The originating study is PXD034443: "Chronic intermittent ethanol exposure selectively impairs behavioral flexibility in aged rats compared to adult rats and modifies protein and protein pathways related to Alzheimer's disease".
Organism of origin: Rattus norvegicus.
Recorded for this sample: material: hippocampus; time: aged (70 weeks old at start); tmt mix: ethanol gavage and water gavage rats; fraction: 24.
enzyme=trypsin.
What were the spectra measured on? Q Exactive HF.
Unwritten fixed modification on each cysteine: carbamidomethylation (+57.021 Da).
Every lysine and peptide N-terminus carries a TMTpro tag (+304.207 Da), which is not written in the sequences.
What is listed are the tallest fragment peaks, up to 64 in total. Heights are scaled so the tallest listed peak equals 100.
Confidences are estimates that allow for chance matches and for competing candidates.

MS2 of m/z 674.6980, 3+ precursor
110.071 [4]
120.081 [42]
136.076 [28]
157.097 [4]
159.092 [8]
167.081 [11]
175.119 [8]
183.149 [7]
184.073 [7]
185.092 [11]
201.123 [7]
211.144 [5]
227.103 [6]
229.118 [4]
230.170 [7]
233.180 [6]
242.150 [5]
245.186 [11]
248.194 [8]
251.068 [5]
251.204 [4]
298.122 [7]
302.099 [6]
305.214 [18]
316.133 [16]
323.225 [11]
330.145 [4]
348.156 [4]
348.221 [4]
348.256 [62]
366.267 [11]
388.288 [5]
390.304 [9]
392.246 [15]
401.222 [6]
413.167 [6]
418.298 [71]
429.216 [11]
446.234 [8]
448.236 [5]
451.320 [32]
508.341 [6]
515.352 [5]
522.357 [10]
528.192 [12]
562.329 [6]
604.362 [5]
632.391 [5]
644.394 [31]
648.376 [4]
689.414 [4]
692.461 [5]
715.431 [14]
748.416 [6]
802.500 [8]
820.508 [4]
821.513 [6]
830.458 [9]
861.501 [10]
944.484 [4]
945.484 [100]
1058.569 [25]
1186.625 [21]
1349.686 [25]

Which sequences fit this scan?
* LPEADDIQYPSMLLL: 0.99

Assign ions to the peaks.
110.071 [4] unassigned
120.081 [42] unassigned
136.076 [28] imm(Y)
157.097 [4] internal-PS-CO
159.092 [8] unassigned
167.081 [11] internal-PS-H2O
175.119 [8] unassigned
183.149 [7] unassigned
184.073 [7] unassigned
185.092 [11] internal-PS
201.123 [7] internal-DI-CO
211.144 [5] unassigned
227.103 [6] internal-PE
229.118 [4] internal-DI
230.170 [7] unassigned
233.180 [6] unassigned
242.150 [5] internal-IQ
245.186 [11] y2
248.194 [8] unassigned
251.068 [5] unassigned
251.204 [4] unassigned
298.122 [7] internal-PSM-H2O
302.099 [6] internal-ADD
305.214 [18] cleaved tag
316.133 [16] internal-PSM
323.225 [11] unassigned
330.145 [4] internal-YPS-H2O
348.156 [4] internal-YPS
348.221 [4] unassigned
348.256 [62] unassigned
366.267 [11] unassigned
388.288 [5] unassigned
390.304 [9] a1
392.246 [15] unassigned
401.222 [6] unassigned
413.167 [6] internal-PEAD
418.298 [71] b1
429.216 [11] internal-PSML
446.234 [8] unassigned
448.236 [5] unassigned
451.320 [32] unassigned
508.341 [6] unassigned
515.352 [5] b2
522.357 [10] unassigned
528.192 [12] internal-PEADD
562.329 [6] unassigned
604.362 [5] unassigned
632.391 [5] unassigned
644.394 [31] b3
648.376 [4] unassigned
689.414 [4] unassigned
692.461 [5] unassigned
715.431 [14] b4
748.416 [6] unassigned
802.500 [8] unassigned
820.508 [4] unassigned
821.513 [6] unassigned
830.458 [9] b5
861.501 [10] unassigned
944.484 [4] unassigned
945.484 [100] b6
1058.569 [25] b7
1186.625 [21] b8
1349.686 [25] b9

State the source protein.
Prolyl endopeptidase (Prep, O70196), residues 622 to 636.

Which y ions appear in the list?
y2.